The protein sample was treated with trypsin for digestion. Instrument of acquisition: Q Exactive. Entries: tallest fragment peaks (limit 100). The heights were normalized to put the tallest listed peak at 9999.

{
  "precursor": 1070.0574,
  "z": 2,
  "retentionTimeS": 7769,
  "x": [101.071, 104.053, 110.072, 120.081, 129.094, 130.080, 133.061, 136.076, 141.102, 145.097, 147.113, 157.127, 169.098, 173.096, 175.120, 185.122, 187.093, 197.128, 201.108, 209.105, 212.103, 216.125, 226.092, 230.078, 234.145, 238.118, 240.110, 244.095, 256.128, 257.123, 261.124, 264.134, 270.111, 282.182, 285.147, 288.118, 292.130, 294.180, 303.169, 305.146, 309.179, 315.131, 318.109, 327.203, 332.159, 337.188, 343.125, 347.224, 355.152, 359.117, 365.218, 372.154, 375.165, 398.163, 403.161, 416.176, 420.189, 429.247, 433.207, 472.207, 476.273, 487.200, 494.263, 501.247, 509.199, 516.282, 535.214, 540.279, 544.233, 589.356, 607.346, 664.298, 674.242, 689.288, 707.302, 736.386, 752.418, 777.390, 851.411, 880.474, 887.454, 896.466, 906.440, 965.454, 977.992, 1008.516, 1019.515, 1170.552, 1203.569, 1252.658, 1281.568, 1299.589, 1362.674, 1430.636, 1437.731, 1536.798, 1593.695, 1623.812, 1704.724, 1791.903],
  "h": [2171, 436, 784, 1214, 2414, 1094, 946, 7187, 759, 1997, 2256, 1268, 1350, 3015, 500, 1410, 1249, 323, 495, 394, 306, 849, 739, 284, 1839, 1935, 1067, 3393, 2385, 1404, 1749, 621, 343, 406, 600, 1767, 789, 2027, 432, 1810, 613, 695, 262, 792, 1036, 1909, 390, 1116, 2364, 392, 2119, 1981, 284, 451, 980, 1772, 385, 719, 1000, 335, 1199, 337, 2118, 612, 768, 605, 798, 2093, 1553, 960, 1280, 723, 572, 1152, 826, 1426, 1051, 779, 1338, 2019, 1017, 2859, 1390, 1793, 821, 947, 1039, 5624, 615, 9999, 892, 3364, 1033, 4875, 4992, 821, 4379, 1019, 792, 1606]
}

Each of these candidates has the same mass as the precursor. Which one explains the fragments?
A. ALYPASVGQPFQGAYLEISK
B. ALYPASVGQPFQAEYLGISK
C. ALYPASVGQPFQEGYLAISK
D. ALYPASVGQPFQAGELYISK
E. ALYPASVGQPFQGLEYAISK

Answer: A
Ion matches (b and y): 17 for A, 14 for B, 14 for C, 15 for D and 14 for E.

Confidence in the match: 0.99
Peak assignments: 101.071 is Q immonium | 120.081 is F immonium | 136.076 is Y immonium | 147.113 is y1 | 234.145 is y2 | 238.118 is internal PAS-H2O | 256.128 is internal PAS | 257.123 is internal QGA | 292.130 is internal GAY | 332.159 is internal YPA | 347.224 is y3 | 420.189 is internal QGAY | 476.273 is y4 | 501.247 is internal QPFQ | 516.282 is b5 | 540.279 is internal PASVGQ | 589.356 is y5 | 752.418 is y6 | 880.474 is y8 | 887.454 is b9 | 896.466 is y17++ | 977.992 is y18++ | 1008.516 is y9 | 1252.658 is y11 | 1437.731 is y13 | 1536.798 is y14 | 1623.812 is y15 | 1791.903 is y17